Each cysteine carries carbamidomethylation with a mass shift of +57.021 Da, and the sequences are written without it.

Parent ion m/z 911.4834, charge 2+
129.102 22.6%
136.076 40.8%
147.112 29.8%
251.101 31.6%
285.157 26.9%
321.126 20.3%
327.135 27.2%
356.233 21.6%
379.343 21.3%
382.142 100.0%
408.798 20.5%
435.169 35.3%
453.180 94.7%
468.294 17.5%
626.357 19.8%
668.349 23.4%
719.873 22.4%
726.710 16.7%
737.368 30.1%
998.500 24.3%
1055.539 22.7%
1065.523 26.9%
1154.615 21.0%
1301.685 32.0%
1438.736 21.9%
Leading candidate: GLNVHFVSNIDGTHLAK
Reliability: 99%
Mods: none | Theoretical neutral mass: 1820.9533 Da | Precursor error: -0.6 ppm | Cleavages seen: 8 of 16 | From protein: Glucose-6-phosphate isomerase (NEMVEDRAFT_v1g189712, A7SGU1) | Position in protein: 178-194 | Precursor neutral mass: 1820.952 Da
Labelled peaks: 129.10 is y(1)-H2O, 147.11 is y(1), 285.16 is b(3), 468.29 is y(4), 626.36 is y(6), 668.35 is b(6), 719.87 is y(13)++, 737.37 is b(14)-H2O++, 1055.54 is y(10), 1154.62 is y(11), 1301.69 is y(12), 1438.74 is y(13)

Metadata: Organism(s): Nematostella vectensis. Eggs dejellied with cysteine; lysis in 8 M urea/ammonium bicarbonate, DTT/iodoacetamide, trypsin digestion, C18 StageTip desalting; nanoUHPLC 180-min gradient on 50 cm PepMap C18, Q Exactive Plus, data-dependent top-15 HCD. The protease used was trypsin. The spectra were recorded with HCD fragmentation.